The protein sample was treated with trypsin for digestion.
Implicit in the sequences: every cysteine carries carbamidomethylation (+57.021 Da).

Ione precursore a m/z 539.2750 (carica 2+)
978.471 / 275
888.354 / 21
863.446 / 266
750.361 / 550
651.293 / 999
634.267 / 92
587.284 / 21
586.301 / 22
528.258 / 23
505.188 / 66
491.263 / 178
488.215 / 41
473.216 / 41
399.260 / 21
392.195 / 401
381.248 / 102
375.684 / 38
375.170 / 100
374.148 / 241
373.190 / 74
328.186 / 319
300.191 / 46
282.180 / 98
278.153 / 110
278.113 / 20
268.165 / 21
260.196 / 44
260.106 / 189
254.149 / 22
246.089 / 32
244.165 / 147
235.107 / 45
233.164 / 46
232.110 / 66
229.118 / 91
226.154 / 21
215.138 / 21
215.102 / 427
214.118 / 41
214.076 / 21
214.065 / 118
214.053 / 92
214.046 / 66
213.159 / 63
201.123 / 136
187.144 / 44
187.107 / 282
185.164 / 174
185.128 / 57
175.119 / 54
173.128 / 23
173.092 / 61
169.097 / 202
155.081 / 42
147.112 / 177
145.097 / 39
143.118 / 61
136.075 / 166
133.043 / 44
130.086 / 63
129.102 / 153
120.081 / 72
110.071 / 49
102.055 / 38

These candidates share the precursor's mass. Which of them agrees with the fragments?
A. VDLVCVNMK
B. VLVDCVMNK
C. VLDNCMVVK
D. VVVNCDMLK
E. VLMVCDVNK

A
b and y ions matched to peaks: 12 for A, 7 for B, 6 for C, 3 for D and 3 for E.

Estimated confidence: firm, 99%
Fragment ions:
- y1-H2O, 129.102
- y1-NH3, 130.086
- Imm-C(cam), 133.043
- y1, 147.112
- int LV-CO, 185.164
- a2, 187.107
- int DL-CO, 201.123
- int LV, 213.159
- int VN, 214.118
- b2, 215.102
- int DL, 229.118
- int VC-CO, 232.110
- int NM, 246.089
- int VC, 260.106
- y2, 278.153
- a3, 300.191
- b3, 328.186
- int LVC, 373.190
- int CVN, 374.148
- y3-NH3, 375.170
- y6 2+, 375.684
- y3, 392.195
- int VCVN, 473.216
- int DLVC, 488.215
- y4, 491.263
- int CVNM, 505.188
- b5, 587.284
- y5-NH3, 634.267
- y5, 651.293
- y6, 750.361
- y7, 863.446
- y8, 978.471